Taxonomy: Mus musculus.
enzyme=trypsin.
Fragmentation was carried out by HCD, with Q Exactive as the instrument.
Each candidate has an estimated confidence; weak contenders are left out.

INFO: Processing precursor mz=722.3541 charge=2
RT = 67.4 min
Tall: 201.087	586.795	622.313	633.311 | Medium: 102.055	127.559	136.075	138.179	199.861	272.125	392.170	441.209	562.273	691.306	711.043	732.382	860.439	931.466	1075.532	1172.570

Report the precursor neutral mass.
From (m/z − 1.00728) × 2 we get 1442.694 Da.

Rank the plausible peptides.
  AEAPGSAQVAGLC[Carbamidomethyl]GR | near certain

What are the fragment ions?
392.17 [y3+], 562.27 [y5+], 633.31 [y6+], 732.38 [y7+], 860.44 [y8+], 931.47 [y9+], 1075.53 [y11+], 1172.57 [y12+], 586.80 [y12++], 622.31 [y13++], 201.09 [b2+], 272.13 [b3+], 441.21 [int PGSAQ], 102.06 [imm E]

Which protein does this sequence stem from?
Amyloid beta precursor like protein 1 (Aplp1, Q03157), residues 48 to 62.

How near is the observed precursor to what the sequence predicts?
m/z calculated: 722.3541. Resulting error: 0.0 ppm.

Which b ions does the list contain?
b2 and b3.